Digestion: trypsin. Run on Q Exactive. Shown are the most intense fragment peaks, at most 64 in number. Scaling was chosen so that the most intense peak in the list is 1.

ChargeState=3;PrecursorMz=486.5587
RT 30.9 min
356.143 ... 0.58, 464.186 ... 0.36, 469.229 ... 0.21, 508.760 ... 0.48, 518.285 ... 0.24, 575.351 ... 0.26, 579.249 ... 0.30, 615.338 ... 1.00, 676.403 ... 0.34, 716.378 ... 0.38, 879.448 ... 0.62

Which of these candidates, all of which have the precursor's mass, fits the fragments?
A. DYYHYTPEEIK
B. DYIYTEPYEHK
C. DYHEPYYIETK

DYYHYTPEEIK, labeled A. Matched b and y fragment ions: 5 for A, 0 for B and 0 for C.

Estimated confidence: very high, 99%
Identified fragments: int PEEI (469.229) | y8²⁺ (508.760) | y4 (518.285) | y5 (615.338) | y6 (716.378) | y7 (879.448)